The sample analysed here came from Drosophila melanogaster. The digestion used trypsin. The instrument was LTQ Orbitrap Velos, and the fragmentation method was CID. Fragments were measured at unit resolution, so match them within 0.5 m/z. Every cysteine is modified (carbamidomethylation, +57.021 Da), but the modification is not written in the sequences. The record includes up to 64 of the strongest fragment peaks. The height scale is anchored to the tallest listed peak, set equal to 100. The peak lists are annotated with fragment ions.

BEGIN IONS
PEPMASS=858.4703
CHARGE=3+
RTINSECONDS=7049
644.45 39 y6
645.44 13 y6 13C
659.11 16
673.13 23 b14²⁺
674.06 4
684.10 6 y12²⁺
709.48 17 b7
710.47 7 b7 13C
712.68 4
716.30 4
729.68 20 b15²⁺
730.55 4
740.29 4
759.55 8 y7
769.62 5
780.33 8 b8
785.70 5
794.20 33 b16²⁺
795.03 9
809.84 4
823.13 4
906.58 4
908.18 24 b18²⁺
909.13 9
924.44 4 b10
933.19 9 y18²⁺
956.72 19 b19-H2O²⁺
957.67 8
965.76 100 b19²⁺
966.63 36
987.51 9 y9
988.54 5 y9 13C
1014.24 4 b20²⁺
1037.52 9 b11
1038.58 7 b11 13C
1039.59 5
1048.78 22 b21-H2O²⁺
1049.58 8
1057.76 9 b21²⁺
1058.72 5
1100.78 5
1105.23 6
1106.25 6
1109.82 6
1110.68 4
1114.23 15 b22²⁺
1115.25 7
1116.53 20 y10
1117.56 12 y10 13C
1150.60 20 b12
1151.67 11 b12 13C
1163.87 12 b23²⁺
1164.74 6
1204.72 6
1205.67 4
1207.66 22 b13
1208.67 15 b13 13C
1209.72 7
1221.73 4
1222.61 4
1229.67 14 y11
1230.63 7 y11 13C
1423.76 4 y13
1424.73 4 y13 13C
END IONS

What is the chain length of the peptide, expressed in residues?
Its length is 25 residues.

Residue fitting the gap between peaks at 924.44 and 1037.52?
The two peaks differ by 113.08; this matches leucine or isoleucine (L/I), residue mass 113.08.

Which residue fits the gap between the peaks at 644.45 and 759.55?
The separation is 115.10, consistent with aspartate (D) at residue mass 115.03.

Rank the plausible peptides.
RPGAVLDAGSLLGHLELDDPSLVTK, probability 99%

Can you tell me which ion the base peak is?
That peak, m/z 965.76, is b19²⁺: the first 19 residues (RPGAVLDAGSLLGHLELDD), charge 2+.

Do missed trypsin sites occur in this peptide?
The peptide contains none.

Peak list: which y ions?
y6, y7, y9, y10, y11, y12, y13 and y18.